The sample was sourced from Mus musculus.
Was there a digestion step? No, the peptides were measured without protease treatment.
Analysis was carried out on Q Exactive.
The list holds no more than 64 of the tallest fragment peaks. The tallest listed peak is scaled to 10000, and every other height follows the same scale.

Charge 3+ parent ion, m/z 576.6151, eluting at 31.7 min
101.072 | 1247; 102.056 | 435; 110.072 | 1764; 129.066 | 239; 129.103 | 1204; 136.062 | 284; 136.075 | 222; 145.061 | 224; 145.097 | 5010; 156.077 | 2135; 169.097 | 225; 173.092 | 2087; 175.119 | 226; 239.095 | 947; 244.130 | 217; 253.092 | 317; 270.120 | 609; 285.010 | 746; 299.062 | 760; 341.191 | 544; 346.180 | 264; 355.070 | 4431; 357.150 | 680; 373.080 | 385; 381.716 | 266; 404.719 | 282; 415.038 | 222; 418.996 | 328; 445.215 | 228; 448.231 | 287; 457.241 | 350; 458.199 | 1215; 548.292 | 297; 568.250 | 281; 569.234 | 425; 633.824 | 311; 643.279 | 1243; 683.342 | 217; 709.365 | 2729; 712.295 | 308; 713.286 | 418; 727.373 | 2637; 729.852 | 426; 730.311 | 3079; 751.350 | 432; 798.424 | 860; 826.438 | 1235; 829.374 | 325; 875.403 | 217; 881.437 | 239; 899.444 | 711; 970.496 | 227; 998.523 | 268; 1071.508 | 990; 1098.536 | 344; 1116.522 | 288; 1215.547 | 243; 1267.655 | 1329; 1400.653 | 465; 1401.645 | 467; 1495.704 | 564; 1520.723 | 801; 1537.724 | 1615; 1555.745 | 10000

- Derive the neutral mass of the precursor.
  M = (m/z − 1.00728) × 3 = 1726.823 Da.

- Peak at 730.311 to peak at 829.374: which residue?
  A residue mass of 99.068, that of valine (V), matches the observed gap of 99.063.

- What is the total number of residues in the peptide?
  Residues: 17.

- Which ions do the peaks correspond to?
  * 1555.745 = y15
* 145.097 = a2
* 730.311 = y7
* 156.077 = y1
* 173.092 = b2
* 110.072 = H immonium
* 1537.724 = y15-18
* 101.072 = Q immonium
* 643.279 = y6
* 458.199 = y4
* 899.444 = b9
* 357.150 = y3
* 270.120 = y2
* 341.191 = int PSR
* 729.852 = b15^2+
* 569.234 = y5-17
* 713.286 = y7-17
* 829.374 = y8
* 253.092 = y2-17
* 712.295 = y7-18
* 568.250 = y5-18
* 998.523 = b10
* 1215.547 = y12
* 881.437 = b9-18
* 169.097 = int AP
* 145.061 = int SG
* 244.130 = int VSG

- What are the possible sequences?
  TAPSRPTSTVSGQTSNH
Chance of being right: 99%
Close rivals: nothing close